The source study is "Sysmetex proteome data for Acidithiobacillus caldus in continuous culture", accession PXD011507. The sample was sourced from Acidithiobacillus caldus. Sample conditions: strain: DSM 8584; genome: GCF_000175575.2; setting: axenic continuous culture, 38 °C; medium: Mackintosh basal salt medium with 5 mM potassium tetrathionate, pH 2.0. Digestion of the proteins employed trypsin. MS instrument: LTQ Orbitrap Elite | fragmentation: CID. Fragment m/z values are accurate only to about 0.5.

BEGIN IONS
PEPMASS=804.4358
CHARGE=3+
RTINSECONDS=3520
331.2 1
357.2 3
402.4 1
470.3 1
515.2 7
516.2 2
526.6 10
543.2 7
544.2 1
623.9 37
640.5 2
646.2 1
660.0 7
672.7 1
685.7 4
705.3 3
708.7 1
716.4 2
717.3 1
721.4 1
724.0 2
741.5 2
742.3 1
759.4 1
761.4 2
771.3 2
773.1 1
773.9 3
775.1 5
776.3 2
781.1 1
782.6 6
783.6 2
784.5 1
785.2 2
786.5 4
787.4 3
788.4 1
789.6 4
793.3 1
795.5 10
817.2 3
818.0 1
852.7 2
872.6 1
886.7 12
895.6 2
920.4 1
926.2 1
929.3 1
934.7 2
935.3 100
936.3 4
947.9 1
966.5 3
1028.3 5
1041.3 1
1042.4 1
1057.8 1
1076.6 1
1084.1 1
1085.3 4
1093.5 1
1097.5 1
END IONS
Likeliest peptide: IENWPPENLPAVPGRPVVDVGR 90%
Mods: none; Elemental formula: C109H171N31O31; Precursor error: +4.1 ppm; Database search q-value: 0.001; Organism: Acidithiobacillus caldus; Observed mass: 2410.286 Da; Order taken from the database: I1-E2, P6-L9, P10-V12, P13-R22
Interpreted peaks: 935.3 y_18(2+), 623.9 y_18(3+), 886.7 y_17(2+), 526.6 y_10(2+), 660.0 y_13(2+), 543.2 b_4, 515.2 a_4, 1028.3 y_19(2+), 1085.3 y_20(2+), 357.2 b_3, 640.5 b_5, 724.0 y_20(3+), 544.2 b_4 13C